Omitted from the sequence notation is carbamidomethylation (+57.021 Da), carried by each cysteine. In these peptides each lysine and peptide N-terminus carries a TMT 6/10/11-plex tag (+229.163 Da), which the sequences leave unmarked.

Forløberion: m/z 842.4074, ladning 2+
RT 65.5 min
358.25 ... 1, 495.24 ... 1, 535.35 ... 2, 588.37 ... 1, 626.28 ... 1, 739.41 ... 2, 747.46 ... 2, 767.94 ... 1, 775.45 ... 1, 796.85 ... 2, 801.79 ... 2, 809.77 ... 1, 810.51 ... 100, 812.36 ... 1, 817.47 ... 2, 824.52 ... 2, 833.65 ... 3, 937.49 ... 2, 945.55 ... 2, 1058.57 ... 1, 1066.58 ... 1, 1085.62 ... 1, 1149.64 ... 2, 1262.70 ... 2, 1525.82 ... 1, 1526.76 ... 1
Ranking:
  QM[Oxidation]LEICESCIR, strong
Mods: oxidation on M2; Elemental formula: C65[13C]4H119N18[15N]O23S3; Share of listed intensity explained: 8%; Bond coverage: 2 of 10; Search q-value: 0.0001; Source protein: 52 kDa repressor of the inhibitor of the protein kinase (THAP12, O43422); Residues: 237-247; Species: Homo sapiens
Peak annotations:
y4: 535.35
b4: 747.46
prec-H2O++: 833.65
y7: 937.49
b7: 1149.64

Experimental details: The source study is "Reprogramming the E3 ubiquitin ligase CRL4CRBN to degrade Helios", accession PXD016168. Organism(s): Homo sapiens. Sample conditions: run type: fraction series; strain: Jurkat; material: cells; health: T-cell acute lymphoblastic leukemia cell line; time: 4 hours; tmt channels: vehicle (DMSO) x3, ALV1 1 µM, ALV2 1 µM; fraction: 14. The protein sample was treated with trypsin for digestion. Acquisition details: instrument Orbitrap Fusion Lumos, fragmentation CID. Fragment masses are of low resolution, good to about 0.5 m/z.